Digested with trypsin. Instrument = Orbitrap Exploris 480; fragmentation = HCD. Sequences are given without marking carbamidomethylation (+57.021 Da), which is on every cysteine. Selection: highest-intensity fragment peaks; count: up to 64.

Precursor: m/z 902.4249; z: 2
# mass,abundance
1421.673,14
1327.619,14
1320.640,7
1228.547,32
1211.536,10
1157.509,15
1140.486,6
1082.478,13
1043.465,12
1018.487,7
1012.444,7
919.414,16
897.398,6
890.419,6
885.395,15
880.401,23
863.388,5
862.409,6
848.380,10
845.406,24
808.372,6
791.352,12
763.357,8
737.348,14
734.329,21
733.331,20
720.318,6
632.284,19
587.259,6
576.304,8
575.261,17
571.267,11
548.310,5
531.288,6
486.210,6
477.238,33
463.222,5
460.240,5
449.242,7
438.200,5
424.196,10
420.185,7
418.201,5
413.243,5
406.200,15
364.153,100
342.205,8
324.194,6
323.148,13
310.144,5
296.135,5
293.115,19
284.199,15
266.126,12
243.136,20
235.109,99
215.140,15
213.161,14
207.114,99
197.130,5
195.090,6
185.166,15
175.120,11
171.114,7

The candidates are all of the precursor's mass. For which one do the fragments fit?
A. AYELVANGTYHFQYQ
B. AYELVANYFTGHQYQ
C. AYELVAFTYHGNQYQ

AYELVANYFTGHQYQ, candidate B.

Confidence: 99%
Labelled peaks: 364.153 [b3+], 235.109 [b2+], 207.114 [a2+], 477.238 [b4+], 1228.547 [y10+], 880.401 [y7+], 733.331 [y6+], 243.136 [EL internal], 632.284 [y5+], 293.115 [y2-NH3+], 575.261 [y4+], 1157.509 [y9+], 406.200 [YEL internal], 215.140 [EL-CO internal], 284.199 [LVA internal], 185.166 [LV-CO internal], 213.161 [LV internal], 1327.619 [y11+], 323.148 [GHQ internal], 266.126 [HQ internal], 1043.465 [y8+], 424.196 [TGHQ internal], 342.205 [ELV internal], 576.304 [b5+], 171.114 [VA internal], 449.242 [a4+], 1140.486 [y9-NH3+], 486.210 [GHQY internal], 324.194 [ELV-H2O internal], 195.090 [GH internal], 413.243 [ELVA internal], 548.310 [a5+], 438.200 [y3+], 296.135 [TGH internal], 310.144 [y2+]